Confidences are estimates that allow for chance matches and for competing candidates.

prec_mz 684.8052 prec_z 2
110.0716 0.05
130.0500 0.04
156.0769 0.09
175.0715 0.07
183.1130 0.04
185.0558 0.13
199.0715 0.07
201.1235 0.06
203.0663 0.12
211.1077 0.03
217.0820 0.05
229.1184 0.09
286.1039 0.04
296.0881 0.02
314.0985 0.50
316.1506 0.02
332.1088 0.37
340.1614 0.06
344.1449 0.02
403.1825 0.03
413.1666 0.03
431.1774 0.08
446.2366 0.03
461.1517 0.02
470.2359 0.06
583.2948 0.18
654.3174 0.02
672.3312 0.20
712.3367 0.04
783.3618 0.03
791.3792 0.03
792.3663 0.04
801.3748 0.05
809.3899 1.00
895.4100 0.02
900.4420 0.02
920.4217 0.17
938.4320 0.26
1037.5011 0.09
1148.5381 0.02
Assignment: DSEVEPESRPSH
Assignment confidence: 0.99
Mods: none
Matched intensity: 88%
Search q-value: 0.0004
Protein: SFRICE_017351 (SFRICE_017351, A0A2H1VX85)
Protein positions: 92-103
Measured neutral mass: 1367.596 Da
Ions assigned:
| m/z | ion |
|---|---|
| 110.07 | imm H |
| 156.08 | y1 |
| 175.07 | a2 |
| 185.06 | b2-H2O |
| 199.07 | internal SE-H2O |
| 201.12 | internal EV-CO |
| 203.07 | b2 |
| 211.11 | internal EV-H2O |
| 217.08 | internal SE |
| 229.12 | internal EV |
| 314.10 | b3-H2O |
| 316.15 | internal SEV |
| 332.11 | b3 |
| 340.16 | y3 |
| 403.18 | a4 |
| 413.17 | b4-H2O |
| 431.18 | b4 |
| 470.24 | internal PESR |
| 583.29 | y5 |
| 654.32 | internal PESRPS |
| 712.34 | y6 |
| 791.38 | y7-H2O |
| 792.37 | y7-NH3 |
| 809.39 | y7 |
| 920.42 | y8-H2O |
| 938.43 | y8 |
| 1037.50 | y9 |
| 1148.54 | y10-H2O |

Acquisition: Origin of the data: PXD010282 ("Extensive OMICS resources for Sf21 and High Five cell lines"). The study covers Spodoptera frugiperda and Trichoplusia ni. The sample: strain: Sf21; material: cells; extract: tryptic peptides, high pH reversed-phase prefractionated; method: MaxQuant Andromeda peak list, HCD FTMS. Proteins were subjected to digestion with trypsin. The software merged each recognised isotope cluster into one peak at charge 1.